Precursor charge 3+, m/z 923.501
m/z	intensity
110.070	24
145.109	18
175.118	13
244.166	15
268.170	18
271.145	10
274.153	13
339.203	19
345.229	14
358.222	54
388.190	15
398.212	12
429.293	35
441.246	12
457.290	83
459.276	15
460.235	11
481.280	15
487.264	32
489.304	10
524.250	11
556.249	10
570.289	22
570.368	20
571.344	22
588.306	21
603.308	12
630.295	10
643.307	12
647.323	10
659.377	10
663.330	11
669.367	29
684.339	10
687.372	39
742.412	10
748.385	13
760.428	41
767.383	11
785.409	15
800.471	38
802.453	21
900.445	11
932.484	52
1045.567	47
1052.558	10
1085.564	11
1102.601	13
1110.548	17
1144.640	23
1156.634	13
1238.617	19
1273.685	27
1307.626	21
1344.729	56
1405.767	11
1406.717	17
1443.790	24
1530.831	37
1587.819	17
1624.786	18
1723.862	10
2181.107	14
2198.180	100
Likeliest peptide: (itraq4)-ENVTVIWDHSVAEVLGDASGVTGLR
Confidence: good
Close rivals: none close
Modified residues: an iTRAQ 4-plex tag on the N-terminus | Cleavages seen: 16 of 24 | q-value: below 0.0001 | Protein match: Thioredoxin reductase (trxB, A0A2W1KTR6) | Organism: Acidithiobacillus ferrooxidans | Neutral mass: 2767.481 Da
Ions assigned: 175.118 -> y1 | 345.229 -> y3 | 760.428 -> y8 | 932.484 -> y10 | 1045.567 -> y11 | 1144.640 -> y12 | 1273.685 -> y13 | 1344.729 -> y14 | 1443.790 -> y15 | 1530.831 -> y16 | 2181.107 -> y21 | 274.153 -> b1 | 388.190 -> b2 | 487.264 -> b3 | 588.306 -> b4 | 687.372 -> b5 | 800.471 -> b6 | 1238.617 -> b9 | 663.330 -> b10^2 | 748.385 -> b12^2 | 1624.786 -> b13 | 1723.862 -> b14 | 742.412 -> y8-H2O | 669.367 -> b5-H2O | 1307.626 -> b10-H2O | 1406.717 -> b11-H2O | 459.276 -> a3 | 110.070 -> imm. H | 145.109 -> whole tag

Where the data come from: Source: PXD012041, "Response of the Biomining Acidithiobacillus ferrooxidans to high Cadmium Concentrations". Biological source: Acidithiobacillus ferrooxidans ATCC 53993. The sample: strain: ATCC 53993; material: cells; itraq mix: control (114), adapted to 100 mM CdSO4 (115), 60 min shock in 75 mM CdSO4 (116). Enzyme: trypsin. Instrument for these spectra: TripleTOF 5600.